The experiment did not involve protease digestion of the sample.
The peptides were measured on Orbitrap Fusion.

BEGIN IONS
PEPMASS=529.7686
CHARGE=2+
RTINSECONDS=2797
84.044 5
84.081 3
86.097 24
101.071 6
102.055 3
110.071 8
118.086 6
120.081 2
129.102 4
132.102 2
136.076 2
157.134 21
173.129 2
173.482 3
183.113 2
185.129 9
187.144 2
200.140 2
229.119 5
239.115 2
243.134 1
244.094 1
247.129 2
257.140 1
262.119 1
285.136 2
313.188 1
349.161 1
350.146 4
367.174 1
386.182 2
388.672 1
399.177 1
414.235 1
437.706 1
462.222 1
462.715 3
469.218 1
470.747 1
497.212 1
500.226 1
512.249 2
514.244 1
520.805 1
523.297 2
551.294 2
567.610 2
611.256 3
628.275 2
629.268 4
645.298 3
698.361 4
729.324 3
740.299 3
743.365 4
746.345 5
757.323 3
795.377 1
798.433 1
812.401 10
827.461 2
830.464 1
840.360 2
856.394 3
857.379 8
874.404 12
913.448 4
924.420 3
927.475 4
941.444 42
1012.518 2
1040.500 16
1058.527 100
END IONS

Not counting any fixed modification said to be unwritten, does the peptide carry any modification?
The answer is no.

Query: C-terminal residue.
V (valine).

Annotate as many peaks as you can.
118.086 = y1, 247.129 = y2, 645.298 = y5, 746.345 = y6, 874.404 = y7, 437.706 = y7 2+, 185.129 = b2, 313.188 = b3, 414.235 = b4, 551.294 = b5, 698.361 = b6, 812.401 = b7, 941.444 = b8, 229.119 = y2-H2O, 628.275 = y5-NH3, 729.324 = y6-NH3, 856.394 = y7-H2O, 857.379 = y7-NH3, 795.377 = b7-NH3, 924.420 = b8-NH3, 462.222 = b8-H2O 2+, 462.715 = b8-NH3 2+, 157.134 = a2, 523.297 = a5, 913.448 = a8, 1058.527 = prec, 239.115 = int(TH), 244.094 = int(NE), 257.140 = int(HF-CO), 262.119 = int(FN), 285.136 = int(HF), 349.161 = int(QTH-H2O), 367.174 = int(QTH), 386.182 = int(THF), 399.177 = int(HFN), 500.226 = int(THFN), 514.244 = int(QTHF), 84.044 = imm E-H2O, 86.097 = imm L/I, 101.071 = imm Q, 102.055 = imm E, 110.071 = imm H, 120.081 = imm F

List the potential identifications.
ALQTHFNEV [99%]

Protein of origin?
Zinc finger homeobox protein 3 (ZFHX3, Q15911), residues 1376 to 1384.